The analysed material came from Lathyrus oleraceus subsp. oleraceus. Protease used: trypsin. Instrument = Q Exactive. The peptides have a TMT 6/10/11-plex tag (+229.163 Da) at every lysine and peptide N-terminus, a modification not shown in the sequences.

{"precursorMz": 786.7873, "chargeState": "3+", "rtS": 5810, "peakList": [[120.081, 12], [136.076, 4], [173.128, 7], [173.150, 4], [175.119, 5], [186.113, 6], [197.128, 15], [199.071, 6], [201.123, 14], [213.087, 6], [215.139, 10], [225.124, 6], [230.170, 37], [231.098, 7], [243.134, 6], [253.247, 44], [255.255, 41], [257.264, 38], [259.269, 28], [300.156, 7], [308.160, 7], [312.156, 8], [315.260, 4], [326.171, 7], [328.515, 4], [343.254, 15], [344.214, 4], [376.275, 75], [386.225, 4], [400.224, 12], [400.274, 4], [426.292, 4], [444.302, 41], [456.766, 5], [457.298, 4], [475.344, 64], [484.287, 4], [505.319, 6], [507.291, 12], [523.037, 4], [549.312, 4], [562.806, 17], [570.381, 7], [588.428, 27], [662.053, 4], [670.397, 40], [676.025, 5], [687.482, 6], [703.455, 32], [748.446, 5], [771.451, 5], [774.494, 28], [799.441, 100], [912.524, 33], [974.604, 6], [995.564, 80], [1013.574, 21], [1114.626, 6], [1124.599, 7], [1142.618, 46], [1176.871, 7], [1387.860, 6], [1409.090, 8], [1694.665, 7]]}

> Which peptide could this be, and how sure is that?
LTPEELTEIESLADIVK [near certain]

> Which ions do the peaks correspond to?
* 173.128 = internal SL-CO
* 197.128 = internal LT-H2O
* 201.123 = internal SL
* 213.087 = internal TE-H2O
* 215.139 = internal LT
* 225.124 = internal EL-H2O
* 230.170 = whole tag
* 231.098 = internal TE
* 243.134 = internal EL
* 300.156 = internal LAD
* 315.260 = a1
* 343.254 = b1
* 376.275 = y1
* 426.292 = b2-H2O
* 444.302 = b2
* 475.344 = y2
* 588.428 = y3
* 670.397 = b4
* 703.455 = y4
* 771.451 = y12-H2O(2+)
* 774.494 = y5
* 799.441 = b5
* 912.524 = b6
* 974.604 = y7
* 995.564 = b7-H2O
* 1013.574 = b7
* 1114.626 = a8
* 1124.599 = b8-H2O
* 1142.618 = b8

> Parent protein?
NADP-dependent oxidoreductase domain-containing protein (KIW84_035692, A0A9D4Y2B1, Pisum sativum), residues 301 to 317.

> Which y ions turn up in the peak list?
y1, y2, y3, y4, y5 and y7.

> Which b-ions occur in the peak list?
b1, b2, b4, b5, b6, b7 and b8.

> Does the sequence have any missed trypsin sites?
Zero missed sites.